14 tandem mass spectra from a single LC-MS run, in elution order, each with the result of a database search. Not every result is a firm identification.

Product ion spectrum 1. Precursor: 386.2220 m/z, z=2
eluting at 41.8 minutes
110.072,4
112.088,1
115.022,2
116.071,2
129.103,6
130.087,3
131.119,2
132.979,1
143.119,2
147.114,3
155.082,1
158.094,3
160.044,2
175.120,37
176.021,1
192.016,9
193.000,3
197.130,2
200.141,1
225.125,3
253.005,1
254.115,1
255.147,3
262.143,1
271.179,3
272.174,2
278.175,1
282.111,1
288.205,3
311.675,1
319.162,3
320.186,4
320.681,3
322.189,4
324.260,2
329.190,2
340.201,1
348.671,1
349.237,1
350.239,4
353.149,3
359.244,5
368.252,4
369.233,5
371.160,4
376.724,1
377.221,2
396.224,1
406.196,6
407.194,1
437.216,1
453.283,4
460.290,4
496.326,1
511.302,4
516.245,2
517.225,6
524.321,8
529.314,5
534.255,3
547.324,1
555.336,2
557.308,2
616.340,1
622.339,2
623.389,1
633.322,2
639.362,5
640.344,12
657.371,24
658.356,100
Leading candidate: IQ(-nh3)STALR (moderate)
Peak assignments: imm(R-NH3) = 112.09 | y1-NH3 = 158.09 | y1 = 175.12 | a2 = 197.13 | b2 = 225.13 | y2-NH3 = 271.18 | y2 = 288.21 | y3 = 359.24 | int(Q(-nh3)STA) = 371.16 | p-H2O^2 = 377.22 | y4 = 460.29 | y5-H2O = 529.31 | y5 = 547.32 | y6-H2O = 640.34 | y6 = 658.36

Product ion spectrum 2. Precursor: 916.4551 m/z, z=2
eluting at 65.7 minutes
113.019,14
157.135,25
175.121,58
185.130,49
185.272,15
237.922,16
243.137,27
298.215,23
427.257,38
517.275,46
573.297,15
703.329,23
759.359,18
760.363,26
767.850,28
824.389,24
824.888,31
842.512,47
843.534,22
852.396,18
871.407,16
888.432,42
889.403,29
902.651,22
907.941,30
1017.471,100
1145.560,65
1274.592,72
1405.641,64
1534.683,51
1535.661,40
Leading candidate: ALIEMEKQQ(deam)QDQVDR (low); ALIEMEKQ(deam)QQDQVDR (low)
These differ only in where the modification sits.
From protein: Non-POU domain-containing octamer-binding protein (NONO, Q15233)
Peak assignments under the best match: a2 = 157.14 | y1 = 175.12 | b2 = 185.13 | int(IE) = 243.14 | b3 = 298.22 | b4 = 427.26 | y4 = 517.28 | y11^2 = 703.33 | y6 = 760.36 | y12^2 = 767.85 | y13^2 = 824.39 | y13^2 M+1 = 824.89 | y7-H2O = 871.41 | y7 = 889.40 | p-NH3^2 = 907.94 | y8 = 1017.47 | y9 = 1145.56 | y10 = 1274.59 | y11 = 1405.64 | y12 = 1534.68

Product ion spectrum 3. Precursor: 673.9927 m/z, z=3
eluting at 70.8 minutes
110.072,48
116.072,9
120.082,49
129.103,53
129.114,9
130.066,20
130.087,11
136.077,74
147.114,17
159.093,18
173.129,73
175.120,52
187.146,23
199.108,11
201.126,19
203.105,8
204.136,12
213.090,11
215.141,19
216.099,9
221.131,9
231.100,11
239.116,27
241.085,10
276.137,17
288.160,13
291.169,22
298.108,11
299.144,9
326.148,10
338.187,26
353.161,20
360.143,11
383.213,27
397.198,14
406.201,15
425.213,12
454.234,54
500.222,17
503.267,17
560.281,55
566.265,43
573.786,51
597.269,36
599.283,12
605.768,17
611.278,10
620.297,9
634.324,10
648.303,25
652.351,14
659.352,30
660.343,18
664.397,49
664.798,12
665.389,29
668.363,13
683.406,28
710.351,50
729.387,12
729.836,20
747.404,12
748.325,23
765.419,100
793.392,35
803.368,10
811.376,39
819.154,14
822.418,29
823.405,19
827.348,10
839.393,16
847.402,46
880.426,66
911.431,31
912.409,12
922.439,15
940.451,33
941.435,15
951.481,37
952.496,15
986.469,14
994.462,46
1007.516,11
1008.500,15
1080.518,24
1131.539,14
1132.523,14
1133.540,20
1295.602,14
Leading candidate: THSVN(deam)GITEEADPTIYSGK (high)
Monoisotopic mass: 2018.9433 Da
From protein: Cold shock domain-containing protein E1 (CSDE1, O75534)
Peak assignments: imm(H) = 110.07 | y1-H2O = 129.10 | y1-NH3 = 130.09 | imm(Y) = 136.08 | y1 = 147.11 | y2 = 204.14 | b2 = 239.12 | y3 = 291.17 | b3 = 326.15 | int(TEE) = 360.14 | y7^2 = 383.21 | b8-H2O^2 = 397.20 | b8^2 = 406.20 | b4 = 425.21 | y4 = 454.23 | b6 = 597.27 | y6 = 668.36 | b7 = 710.35 | y7-H2O = 747.40 | y7 = 765.42 | b8-H2O = 793.39 | y16-NH3^2 = 839.39 | y8 = 880.43 | b9-H2O = 922.44 | b9 = 940.45 | y9 = 951.48 | y10 = 1080.52

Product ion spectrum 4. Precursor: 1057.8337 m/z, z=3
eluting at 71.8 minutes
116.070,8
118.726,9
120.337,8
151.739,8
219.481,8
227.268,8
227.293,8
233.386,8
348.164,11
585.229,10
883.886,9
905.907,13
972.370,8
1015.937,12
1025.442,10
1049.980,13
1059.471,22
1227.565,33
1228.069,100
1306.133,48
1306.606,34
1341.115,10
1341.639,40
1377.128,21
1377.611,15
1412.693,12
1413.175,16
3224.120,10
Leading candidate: SIM(ox)AAAGVPVVEGYHGEDQSDQ(deam)C(cam)LKEHAR (very low); SIM(ox)AAAGVPVVEGYHGEDQ(deam)SDQC(cam)LKEHAR (very low)
These differ only in where the modification sits.
Peak assignments under the best match: b3 = 348.16 | y15^2 = 905.91 | y17^2 = 1015.94 | y10-NH3 = 1227.57 | y21^2 = 1228.07 | y23^2 = 1306.13 | y24^2 = 1341.64 | y26^2 = 1412.69

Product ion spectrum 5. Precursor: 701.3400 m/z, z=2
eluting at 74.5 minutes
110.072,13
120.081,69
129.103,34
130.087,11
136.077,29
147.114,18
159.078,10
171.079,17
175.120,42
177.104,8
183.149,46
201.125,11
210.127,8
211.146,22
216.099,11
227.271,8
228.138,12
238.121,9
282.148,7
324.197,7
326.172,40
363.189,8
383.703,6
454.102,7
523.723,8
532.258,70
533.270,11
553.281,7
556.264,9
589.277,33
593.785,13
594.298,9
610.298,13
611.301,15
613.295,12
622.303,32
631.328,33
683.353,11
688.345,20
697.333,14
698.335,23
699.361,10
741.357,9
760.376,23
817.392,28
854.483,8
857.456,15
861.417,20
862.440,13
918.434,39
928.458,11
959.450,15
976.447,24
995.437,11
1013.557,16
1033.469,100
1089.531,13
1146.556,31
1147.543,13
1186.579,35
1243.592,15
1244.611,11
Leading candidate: GTPLDTE(cam)VPMER (low); GTPLD(cam)TEVPMER (very low)
These differ only in where the modification sits.
Peak assignments under the best match: b2 = 159.08 | y1 = 175.12 | a3 = 228.14 | b3-H2O = 238.12 | int(PLD) = 326.17 | y4 = 532.26 | y10-H2O^2 = 613.30 | y10^2 = 622.30 | y5 = 631.33 | y6 = 817.39 | y7 = 918.43 | y8 = 1033.47 | y9 = 1146.56 | y10 = 1243.59

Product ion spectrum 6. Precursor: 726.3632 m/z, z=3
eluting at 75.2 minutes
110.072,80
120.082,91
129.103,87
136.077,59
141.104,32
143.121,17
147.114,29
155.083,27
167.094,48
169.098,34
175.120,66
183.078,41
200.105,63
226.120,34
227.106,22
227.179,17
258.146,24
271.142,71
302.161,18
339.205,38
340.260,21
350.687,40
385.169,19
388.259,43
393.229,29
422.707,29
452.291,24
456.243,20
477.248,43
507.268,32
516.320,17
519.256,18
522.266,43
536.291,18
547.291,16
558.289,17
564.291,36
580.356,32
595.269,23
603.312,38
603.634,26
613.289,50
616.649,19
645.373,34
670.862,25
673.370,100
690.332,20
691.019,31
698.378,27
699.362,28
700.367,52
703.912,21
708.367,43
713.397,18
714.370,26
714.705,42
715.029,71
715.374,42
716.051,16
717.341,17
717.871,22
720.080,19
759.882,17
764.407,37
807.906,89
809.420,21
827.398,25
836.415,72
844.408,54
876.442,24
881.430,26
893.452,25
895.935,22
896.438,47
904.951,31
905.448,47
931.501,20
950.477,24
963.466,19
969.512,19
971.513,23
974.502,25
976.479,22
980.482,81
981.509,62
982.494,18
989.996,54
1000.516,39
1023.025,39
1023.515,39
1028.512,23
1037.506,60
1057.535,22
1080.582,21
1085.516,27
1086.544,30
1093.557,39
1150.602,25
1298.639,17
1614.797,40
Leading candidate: no confident match

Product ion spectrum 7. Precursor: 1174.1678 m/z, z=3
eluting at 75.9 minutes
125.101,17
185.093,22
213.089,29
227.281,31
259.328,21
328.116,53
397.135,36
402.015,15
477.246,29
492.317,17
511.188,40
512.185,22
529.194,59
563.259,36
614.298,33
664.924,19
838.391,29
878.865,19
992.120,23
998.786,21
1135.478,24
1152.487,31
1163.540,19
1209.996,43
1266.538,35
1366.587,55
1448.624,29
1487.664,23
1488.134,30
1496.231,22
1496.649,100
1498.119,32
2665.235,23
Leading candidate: DPDSNPYSLLDNTESDQ(deam)TADTDASESHHSTNR (low); DPDSNPYSLLDN(deam)TESDQTADTDASESHHSTNR (very low)
These differ only in where the modification sits.
Peak assignments under the best match: a2 = 185.09 | b2 = 213.09 | b3 = 328.12 | b4-H2O = 397.14 | y4 = 477.25 | b5-H2O = 511.19 | b5 = 529.19 | y10^2 = 563.26 | y5 = 614.30 | y7 = 838.39 | y21^2 = 1152.49 | y22^2 = 1210.00 | y23^2 = 1266.54 | y25^2 = 1366.59 | y27-H2O^2 = 1487.66 | y27-NH3^2 = 1488.13 | y27^2 = 1496.65

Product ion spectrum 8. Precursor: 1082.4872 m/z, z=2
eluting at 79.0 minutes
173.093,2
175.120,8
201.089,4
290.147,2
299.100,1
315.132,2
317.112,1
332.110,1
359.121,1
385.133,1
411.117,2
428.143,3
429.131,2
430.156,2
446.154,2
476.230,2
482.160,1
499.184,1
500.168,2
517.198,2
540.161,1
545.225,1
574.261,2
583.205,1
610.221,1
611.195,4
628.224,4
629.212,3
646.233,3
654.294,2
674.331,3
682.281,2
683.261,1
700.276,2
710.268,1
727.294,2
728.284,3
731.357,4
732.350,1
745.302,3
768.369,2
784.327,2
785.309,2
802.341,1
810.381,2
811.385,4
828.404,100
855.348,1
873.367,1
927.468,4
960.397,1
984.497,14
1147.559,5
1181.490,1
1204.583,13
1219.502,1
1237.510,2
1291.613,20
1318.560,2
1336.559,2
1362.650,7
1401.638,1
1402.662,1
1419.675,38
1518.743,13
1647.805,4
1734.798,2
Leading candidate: AENN(deam)SEVGASGYGVPGPTWDR (high); AEN(deam)NSEVGASGYGVPGPTWDR (very low)
These differ only in where the modification sits.
Monoisotopic mass: 2162.9505 Da
From protein: ATP-dependent RNA helicase A (DHX9, Q08211)
Peak assignments under the best match: a2 = 173.09 | y1 = 175.12 | b2 = 201.09 | y2 = 290.15 | int(NN(deam)S-H2O) = 299.10 | b3 = 315.13 | int(NN(deam)S) = 317.11 | int(N(deam)SE) = 332.11 | int(ENN(deam)) = 359.12 | b4 = 430.16 | int(ENN(deam)S) = 446.15 | y3 = 476.23 | b5-H2O = 499.18 | b5-NH3 = 500.17 | b5 = 517.20 | b6-H2O = 628.22 | b6-NH3 = 629.21 | b6 = 646.23 | int(PGPTWD) = 654.29 | y5 = 674.33 | b7-H2O = 727.29 | b7-NH3 = 728.28 | y6 = 731.36 | b7 = 745.30 | b8-H2O = 784.33 | b8-NH3 = 785.31 | b8 = 802.34 | y7-H2O = 810.38 | y7-NH3 = 811.39 | y7 = 828.40 | b9-H2O = 855.35 | b9 = 873.37 | y8 = 927.47 | b10 = 960.40 | y9 = 984.50 | y10 = 1147.56 | y11 = 1204.58 | b13-H2O = 1219.50 | b13 = 1237.51 | y12 = 1291.61 | b14-H2O = 1318.56 | b14 = 1336.56 | y13 = 1362.65 | y14-H2O = 1401.64 | y14-NH3 = 1402.66 | y14 = 1419.68 | y15 = 1518.74 | y16 = 1647.81 | y17 = 1734.80

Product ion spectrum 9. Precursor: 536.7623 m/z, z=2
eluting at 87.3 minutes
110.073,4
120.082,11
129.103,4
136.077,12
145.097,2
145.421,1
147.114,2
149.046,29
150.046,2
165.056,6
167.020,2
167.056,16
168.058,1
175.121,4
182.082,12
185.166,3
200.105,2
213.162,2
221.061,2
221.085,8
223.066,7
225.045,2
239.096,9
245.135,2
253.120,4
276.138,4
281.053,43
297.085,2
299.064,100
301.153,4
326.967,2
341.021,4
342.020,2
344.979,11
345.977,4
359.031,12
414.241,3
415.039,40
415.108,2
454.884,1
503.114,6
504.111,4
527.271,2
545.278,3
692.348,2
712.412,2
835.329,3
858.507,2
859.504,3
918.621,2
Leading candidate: TAQIMFQAY (high)
Monoisotopic mass: 1071.5059 Da
From protein: Acetyl-CoA carboxylase 1 (ACACA, Q13085)
Peak assignments: imm(F) = 120.08 | imm(Y) = 136.08 | a2 = 145.10 | y1 = 182.08 | y2 = 253.12 | b3 = 301.15 | b4 = 414.24 | b5-H2O = 527.27 | b5 = 545.28 | b6 = 692.35

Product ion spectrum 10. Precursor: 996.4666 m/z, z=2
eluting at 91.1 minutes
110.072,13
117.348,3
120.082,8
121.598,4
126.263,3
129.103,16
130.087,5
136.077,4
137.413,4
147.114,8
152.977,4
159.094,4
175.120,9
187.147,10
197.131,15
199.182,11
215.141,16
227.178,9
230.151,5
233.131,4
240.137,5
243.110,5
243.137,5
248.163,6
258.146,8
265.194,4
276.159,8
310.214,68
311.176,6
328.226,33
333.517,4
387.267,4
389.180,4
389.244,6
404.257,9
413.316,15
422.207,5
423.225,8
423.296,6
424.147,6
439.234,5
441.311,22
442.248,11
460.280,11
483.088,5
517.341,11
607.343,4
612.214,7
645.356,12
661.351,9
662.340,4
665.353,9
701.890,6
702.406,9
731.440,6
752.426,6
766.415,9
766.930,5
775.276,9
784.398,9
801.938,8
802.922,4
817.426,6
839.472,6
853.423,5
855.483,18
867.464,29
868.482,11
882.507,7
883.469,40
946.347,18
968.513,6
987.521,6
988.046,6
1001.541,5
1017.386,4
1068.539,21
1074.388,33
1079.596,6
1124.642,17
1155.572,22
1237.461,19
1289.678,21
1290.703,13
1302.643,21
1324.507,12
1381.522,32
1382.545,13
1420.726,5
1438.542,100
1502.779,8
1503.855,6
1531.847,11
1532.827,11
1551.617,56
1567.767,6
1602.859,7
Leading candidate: ITLIIGGSYGAGNYGM(diox)C(cam)GR (high)
Monoisotopic mass: 1990.9241 Da
From protein: Methylcrotonoyl-CoA carboxylase beta chain, mitochondrial (MCCC2, Q9HCC0)
Peak assignments: imm(Y) = 136.08 | y1 = 175.12 | a2 = 187.15 | b2-H2O = 197.13 | b2 = 215.14 | int(AGN) = 243.11 | b3-H2O = 310.21 | b3 = 328.23 | b4-H2O = 423.30 | b4 = 441.31 | y5 = 612.21 | y6 = 775.28 | y8 = 946.35 | y9 = 1017.39 | y10 = 1074.39 | y11 = 1237.46 | y12 = 1324.51 | y13 = 1381.52 | b15-NH3 = 1420.73 | y14 = 1438.54 | y15 = 1551.62

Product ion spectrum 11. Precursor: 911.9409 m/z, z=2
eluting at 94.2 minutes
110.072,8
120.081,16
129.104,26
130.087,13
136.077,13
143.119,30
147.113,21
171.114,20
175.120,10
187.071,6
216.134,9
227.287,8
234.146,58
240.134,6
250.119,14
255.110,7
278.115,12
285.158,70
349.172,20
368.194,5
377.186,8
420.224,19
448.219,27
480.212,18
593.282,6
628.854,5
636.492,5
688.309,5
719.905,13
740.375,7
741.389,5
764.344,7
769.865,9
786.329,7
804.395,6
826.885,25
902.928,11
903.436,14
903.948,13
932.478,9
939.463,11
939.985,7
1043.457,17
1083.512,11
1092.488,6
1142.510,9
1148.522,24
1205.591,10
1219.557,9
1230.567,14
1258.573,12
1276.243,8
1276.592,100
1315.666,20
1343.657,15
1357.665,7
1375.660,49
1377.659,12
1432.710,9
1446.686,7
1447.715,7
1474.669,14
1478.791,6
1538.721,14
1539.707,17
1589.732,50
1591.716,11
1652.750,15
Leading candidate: AVNYVGAGTVEFIMDSK + a sodium ion in place of a proton (+21.982 Da) (site open) (high)
From protein: Methylcrotonoyl-CoA carboxylase subunit alpha, mitochondrial (MCCC1, Q96RQ3)
Peak assignments: imm(F) = 120.08 | y1-H2O = 129.10 | y1-NH3 = 130.09 | imm(Y) = 136.08 | a2 = 143.12 | y1 = 147.11 | b2 = 171.11 | y2-H2O = 216.13 | y2 = 234.15 | int(NY-CO) = 250.12 | int(NY) = 278.12 | b3 = 285.16 | y3 = 349.17 | a4 = 420.22 | b4 = 448.22 | y4 = 480.21 | y6 = 740.38 | y14^2 = 769.87 | y15^2 = 826.89 | p-H2O^2 = 902.93 | p-NH3^2 = 903.44 | b10 = 932.48 | b11 = 1083.51 | y10 = 1148.52 | y11 = 1219.56 | b12 = 1230.57 | y12-H2O = 1258.57 | y12 = 1276.59 | a13 = 1315.67 | b13 = 1343.66 | y13-H2O = 1357.67 | y13 = 1375.66 | y14 = 1538.72 | b15 = 1589.73 | y15 = 1652.75

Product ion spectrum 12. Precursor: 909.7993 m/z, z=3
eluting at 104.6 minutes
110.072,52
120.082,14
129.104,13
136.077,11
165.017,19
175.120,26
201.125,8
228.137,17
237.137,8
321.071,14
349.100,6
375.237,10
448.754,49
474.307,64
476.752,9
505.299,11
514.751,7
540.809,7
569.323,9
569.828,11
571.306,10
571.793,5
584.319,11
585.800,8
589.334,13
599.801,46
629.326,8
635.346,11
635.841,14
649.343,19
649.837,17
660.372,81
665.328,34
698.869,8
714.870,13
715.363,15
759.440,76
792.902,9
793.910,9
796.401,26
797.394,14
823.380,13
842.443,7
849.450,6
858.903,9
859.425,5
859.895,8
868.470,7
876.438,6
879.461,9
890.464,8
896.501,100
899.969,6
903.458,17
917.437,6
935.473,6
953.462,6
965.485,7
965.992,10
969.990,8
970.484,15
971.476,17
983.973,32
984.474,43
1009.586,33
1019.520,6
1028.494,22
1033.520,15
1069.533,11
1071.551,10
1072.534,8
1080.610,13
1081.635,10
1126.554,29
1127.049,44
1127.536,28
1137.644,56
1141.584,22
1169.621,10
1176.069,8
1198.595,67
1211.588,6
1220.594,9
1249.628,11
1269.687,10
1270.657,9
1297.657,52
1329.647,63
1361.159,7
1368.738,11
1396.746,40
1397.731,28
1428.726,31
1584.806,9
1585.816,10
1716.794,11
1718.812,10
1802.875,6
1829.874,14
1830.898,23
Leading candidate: not identified

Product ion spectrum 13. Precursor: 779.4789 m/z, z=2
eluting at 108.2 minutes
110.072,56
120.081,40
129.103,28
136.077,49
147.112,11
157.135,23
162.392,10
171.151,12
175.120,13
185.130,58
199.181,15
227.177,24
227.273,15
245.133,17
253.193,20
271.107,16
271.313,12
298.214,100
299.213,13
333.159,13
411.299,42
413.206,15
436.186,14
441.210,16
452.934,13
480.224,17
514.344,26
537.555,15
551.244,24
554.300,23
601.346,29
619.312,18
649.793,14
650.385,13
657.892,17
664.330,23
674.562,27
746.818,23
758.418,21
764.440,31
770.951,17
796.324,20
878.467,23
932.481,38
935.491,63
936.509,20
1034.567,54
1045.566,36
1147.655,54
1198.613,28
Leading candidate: ALLIIVGNPLLLGHD (very high)
Monoisotopic mass: 1556.9290 Da
From protein: Helicase MOV-10 (MOV10, Q9HCE1)
Peak assignments: imm(H) = 110.07 | a2 = 157.14 | b2 = 185.13 | int(LL-CO) = 199.18 | int(LL) = 227.18 | y2 = 271.11 | b3 = 298.21 | b4 = 411.30 | y4 = 441.21 | y5 = 554.30 | y7 = 764.44 | p-NH3^2 = 770.95 | y8 = 878.47 | y9 = 935.49 | y10 = 1034.57 | y11 = 1147.66

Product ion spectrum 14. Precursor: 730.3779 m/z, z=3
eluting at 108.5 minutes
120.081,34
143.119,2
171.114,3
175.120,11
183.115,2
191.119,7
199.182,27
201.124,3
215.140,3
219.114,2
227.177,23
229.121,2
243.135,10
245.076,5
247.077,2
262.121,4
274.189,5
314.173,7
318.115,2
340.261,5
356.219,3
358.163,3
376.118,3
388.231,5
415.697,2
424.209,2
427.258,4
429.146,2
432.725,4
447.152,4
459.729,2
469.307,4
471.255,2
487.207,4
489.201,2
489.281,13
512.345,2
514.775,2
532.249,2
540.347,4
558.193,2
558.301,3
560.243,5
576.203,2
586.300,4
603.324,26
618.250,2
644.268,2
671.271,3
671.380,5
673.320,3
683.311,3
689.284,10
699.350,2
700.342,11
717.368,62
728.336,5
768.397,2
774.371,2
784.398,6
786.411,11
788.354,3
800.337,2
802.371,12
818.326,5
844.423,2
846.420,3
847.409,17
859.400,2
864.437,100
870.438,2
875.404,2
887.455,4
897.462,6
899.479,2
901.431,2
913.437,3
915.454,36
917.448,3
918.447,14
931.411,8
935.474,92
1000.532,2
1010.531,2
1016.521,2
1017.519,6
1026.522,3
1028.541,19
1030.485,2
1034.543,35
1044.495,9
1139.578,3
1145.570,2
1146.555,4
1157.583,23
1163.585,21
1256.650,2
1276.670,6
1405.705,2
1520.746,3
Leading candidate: LLLEAM(ox)D(-h2o)ELEVAFNNTNVR (high)
Monoisotopic mass: 2188.0834 Da
From protein: Acetyl-CoA carboxylase 1 (ACACA, Q13085)
Peak assignments: imm(F) = 120.08 | int(VA-CO) = 143.12 | int(VA) = 171.11 | y1 = 175.12 | int(AF-CO) = 191.12 | a2 = 199.18 | int(EV-CO) = 201.12 | int(LE-CO) = 215.14 | int(AF) = 219.11 | b2 = 227.18 | int(EV) = 229.12 | int(LE) = 243.14 | int(FN) = 262.12 | y2 = 274.19 | int(LEA) = 314.17 | b3 = 340.26 | int(LLE) = 356.22 | y3 = 388.23 | y7-NH3^2 = 424.21 | int(LLEA) = 427.26 | y7^2 = 432.73 | y8-NH3^2 = 459.73 | b4 = 469.31 | y4 = 489.28 | a5 = 512.35 | b5 = 540.35 | y5-NH3 = 586.30 | y5 = 603.32 | y6-H2O = 699.35 | y6-NH3 = 700.34 | y6 = 717.37 | b7 = 784.40 | y7-H2O = 846.42 | y7-NH3 = 847.41 | y7 = 864.44 | b8 = 913.44 | y8-NH3 = 918.45 | y8 = 935.47 | y9-NH3 = 1017.52 | b9 = 1026.52 | y9 = 1034.54 | y10-H2O = 1145.57 | y10-NH3 = 1146.56 | y10 = 1163.59 | y11 = 1276.67 | y12 = 1405.71

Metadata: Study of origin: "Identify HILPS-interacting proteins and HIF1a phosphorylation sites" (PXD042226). Sample organism: Homo sapiens. Cleaved with trypsin. Instrument used: Q Exactive. Fragmentation used: HCD.